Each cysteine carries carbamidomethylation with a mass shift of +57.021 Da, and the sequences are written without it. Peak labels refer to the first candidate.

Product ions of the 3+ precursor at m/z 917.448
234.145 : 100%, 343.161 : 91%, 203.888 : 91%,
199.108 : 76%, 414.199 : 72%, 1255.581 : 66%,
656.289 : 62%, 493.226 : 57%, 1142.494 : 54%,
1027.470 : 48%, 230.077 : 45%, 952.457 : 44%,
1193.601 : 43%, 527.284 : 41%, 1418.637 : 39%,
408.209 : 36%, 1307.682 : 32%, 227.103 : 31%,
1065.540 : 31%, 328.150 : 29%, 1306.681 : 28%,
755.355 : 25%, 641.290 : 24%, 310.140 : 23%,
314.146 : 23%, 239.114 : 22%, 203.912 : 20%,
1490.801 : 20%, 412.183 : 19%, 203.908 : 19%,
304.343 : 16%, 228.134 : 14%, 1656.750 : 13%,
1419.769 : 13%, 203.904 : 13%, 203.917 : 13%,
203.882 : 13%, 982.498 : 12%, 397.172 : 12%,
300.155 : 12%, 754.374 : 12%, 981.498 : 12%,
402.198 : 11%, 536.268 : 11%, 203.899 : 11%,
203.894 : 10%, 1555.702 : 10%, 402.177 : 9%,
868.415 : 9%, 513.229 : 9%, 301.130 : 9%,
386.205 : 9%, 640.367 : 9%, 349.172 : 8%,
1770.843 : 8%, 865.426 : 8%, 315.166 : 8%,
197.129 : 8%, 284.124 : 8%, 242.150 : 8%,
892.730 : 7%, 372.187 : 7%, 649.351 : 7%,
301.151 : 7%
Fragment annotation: 234.145 y2 +SK; 349.172 y3 +D; 493.226 y5 +GS; 656.289 y6 +Y; 755.355 y7 +V; 1027.470 y10 +GSQ; 1142.494 y11 +D; 1255.581 y12 +L; 1418.637 y13 +Y; 1555.702 y14 +H; 1656.750 y15 +T; 199.108 b2 +TP; 328.150 b3 +E; 513.229 b5 +GQ; 641.290 b6 +Q; 754.374 b7 +I; 868.415 b8 +N; 981.498 b9 +I; 310.140 b3-H2O; 300.155 a3; 227.103 int. PE; 228.134 int. IN; 239.114 int. TH; 242.150 int. QI; 284.124 int. PEG; 301.130 int. HY; 314.146 int. GQQ; 315.166 int. SQV; 372.187 int. GSQV; 402.177 int. THY; 412.183 int. PEGQ; 982.498 b9 iso1
Putative IDs: {"TPEGQQINIITHYLDGSQVYGSDSK": "firm"}
Mods: none | Bond coverage: 18 of 24 | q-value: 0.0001 | Neutral mass: 2749.322 Da

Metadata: The digestion used trypsin. Run on Q Exactive.